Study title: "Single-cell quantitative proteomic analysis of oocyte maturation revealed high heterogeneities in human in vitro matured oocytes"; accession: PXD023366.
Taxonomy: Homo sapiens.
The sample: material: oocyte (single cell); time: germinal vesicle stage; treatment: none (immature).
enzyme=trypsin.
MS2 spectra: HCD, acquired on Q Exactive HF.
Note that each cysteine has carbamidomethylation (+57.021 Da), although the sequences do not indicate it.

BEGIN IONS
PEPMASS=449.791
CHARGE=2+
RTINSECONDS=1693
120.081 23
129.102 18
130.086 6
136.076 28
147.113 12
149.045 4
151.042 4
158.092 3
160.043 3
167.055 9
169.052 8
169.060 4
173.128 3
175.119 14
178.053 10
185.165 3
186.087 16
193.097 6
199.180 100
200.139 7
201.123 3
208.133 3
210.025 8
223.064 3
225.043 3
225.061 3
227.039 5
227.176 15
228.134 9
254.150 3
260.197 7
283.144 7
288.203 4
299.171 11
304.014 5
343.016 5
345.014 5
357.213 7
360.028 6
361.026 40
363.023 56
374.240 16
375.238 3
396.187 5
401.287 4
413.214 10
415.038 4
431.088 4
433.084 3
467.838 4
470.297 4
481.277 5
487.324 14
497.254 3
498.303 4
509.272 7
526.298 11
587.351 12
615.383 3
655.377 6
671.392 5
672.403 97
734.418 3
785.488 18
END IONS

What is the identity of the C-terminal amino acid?
K, that is, lysine.

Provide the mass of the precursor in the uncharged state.
Multiplying (m/z − 1.00728) by 2 gives a neutral mass of 897.567 Da.

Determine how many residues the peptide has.
The peptide has 8 residues.

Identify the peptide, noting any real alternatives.
LIGQLNLK
Estimated confidence: secure, 99%

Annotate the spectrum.
199.180	a2
672.403	y6
785.488	y7
129.102	y1-H2O
374.240	y3
186.087	internal-GQ
227.176	b2
487.324	y4
147.113	y1
299.171	internal-IGQ
413.214	internal-GQLN
228.134	internal-LN
200.139	internal-LN-CO
260.197	y2
357.213	y3-NH3
130.086	y1-NH3
655.377	y6-NH3
470.297	y4-NH3
158.092	internal-GQ-CO
615.383	y5

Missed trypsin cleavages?
Zero.

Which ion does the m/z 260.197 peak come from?
Assignment for m/z 260.197: y2, i.e. the last 2 residues (LK), charge 1+.

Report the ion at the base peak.
The peak at m/z 199.180 is assigned to a2, which represents the first 2 residues (LI), charge 1+, minus CO.